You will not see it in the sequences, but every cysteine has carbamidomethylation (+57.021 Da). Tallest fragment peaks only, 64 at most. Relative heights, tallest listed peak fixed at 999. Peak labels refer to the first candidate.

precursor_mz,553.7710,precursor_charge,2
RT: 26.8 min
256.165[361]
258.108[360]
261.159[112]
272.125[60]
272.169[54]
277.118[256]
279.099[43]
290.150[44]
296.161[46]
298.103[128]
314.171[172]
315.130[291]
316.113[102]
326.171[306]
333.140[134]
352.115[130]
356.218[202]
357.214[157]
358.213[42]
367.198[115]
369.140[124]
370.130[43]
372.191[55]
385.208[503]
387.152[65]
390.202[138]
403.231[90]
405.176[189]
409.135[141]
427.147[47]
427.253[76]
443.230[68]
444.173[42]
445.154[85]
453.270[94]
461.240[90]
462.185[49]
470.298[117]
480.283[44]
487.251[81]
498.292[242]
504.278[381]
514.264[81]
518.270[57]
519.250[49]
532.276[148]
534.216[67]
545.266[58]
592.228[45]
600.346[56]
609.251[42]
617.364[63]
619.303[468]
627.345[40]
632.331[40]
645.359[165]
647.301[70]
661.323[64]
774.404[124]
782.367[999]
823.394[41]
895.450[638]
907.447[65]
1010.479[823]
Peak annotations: 385.21 -> b4+; 256.17 -> b3+; 315.13 -> y3-H2O+; 498.29 -> b5+; 356.22 -> int(LEL); 405.18 -> int(FEQ); 314.17 -> int(ALE); 645.36 -> b6+; 357.21 -> a4+; 390.20 -> int(ELF); 333.14 -> y3+; 774.40 -> b7+; 369.14 -> int(EQE-H2O); 470.30 -> a5+; 367.20 -> b4-H2O+; 316.11 -> y3-NH3+; 445.15 -> y4-NH3+; 427.25 -> int(ALEL); 534.22 -> int(FEQE); 387.15 -> int(EQE); 617.36 -> a6+; 372.19 -> int(ELF-H2O); 462.19 -> y4+; 296.16 -> int(ALE-H2O); 592.23 -> y5-NH3+; 480.28 -> b5-H2O+; 609.25 -> y5+; 444.17 -> y4-H2O+; 627.35 -> b6-H2O+
Sequence: AALELFEQEG
Conf.: 0.99
Mods: none
Elemental formula: C49H75N11O18
Theoretical neutral mass: 1105.5292 Da
Share of listed intensity explained: 38%
Bond coverage: 5 of 9
Protein match: Bifunctional ligase/repressor BirA (birA, P06709)
Position in protein: 248-257
Residues whose order the peaks leave open: A1-L3, Q8-G10

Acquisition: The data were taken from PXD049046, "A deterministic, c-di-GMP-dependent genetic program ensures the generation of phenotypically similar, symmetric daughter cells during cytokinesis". The sample was taken from Myxococcus xanthus. Recorded for this sample: material: cells; treatment: biotin 100 µM and cephalexin 35 µg/ml; time: 4 h; medium: 1% CTT liquid medium; extract: streptavidin enrichment of biotinylated proteins, on-bead tryptic digest. Proteins were cut into peptides with trypsin. MS/MS on Orbitrap Exploris 480, fragmentation by HCD.